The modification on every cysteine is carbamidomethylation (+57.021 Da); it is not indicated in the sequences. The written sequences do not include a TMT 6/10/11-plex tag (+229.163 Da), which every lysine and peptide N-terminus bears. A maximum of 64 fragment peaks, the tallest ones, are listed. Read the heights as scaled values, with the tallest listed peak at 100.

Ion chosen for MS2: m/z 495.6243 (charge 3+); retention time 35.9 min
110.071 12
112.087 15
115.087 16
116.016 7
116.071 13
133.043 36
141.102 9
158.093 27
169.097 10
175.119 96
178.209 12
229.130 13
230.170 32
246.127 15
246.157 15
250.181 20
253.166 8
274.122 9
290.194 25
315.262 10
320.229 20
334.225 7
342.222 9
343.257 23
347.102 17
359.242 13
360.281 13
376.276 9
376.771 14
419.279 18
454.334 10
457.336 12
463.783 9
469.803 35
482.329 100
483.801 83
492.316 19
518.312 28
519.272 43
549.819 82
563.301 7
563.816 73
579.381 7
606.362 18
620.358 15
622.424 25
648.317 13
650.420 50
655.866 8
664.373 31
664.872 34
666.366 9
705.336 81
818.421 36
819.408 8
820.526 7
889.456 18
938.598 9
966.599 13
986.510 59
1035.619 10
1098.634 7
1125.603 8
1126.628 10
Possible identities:
1. LRPALGECLAR (confidence 99%)
PTMs: only the fixed ones; Precursor mass error: +1.0 ppm; Bond coverage: 10 of 10; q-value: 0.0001; Protein match: Ryanodine receptor 1 (Ryr1, E9PZQ0); Location: 3187-3197; Observed mass: 1483.851 Da; Stretches of unproven order: none
Peak annotations:
imm(R-17) 112.087
imm(C(cam)) 133.043
PA-28 internal 141.102
y1-17 158.093
PA internal 169.097
y1 175.119
y2-17 229.130
tag ion 230.170
CL-28 internal 246.127
y2 246.157
b2^2+ 250.181
CL internal 274.122
b3-17^2+ 290.194
a1 315.262
b4^2+ 334.225
b1 343.257
GEC internal 347.102
y3 359.242
b6^2+ 419.279
b2-17 482.329
b7^2+ 483.801
y4 519.272
y10-17^2+ 563.301
b8^2+ 563.816
b3-17 579.381
b9^2+ 620.358
y5 648.317
b4-17 650.420
y6 705.336
y7 818.421
b6-17 820.526
y8 889.456
a7 938.598
b7 966.599
y9 986.510
a8 1098.634
b8 1126.628

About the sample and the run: Species of origin: Mus musculus. enzyme=trypsin. Instrument = LTQ Orbitrap Elite; fragmentation = HCD.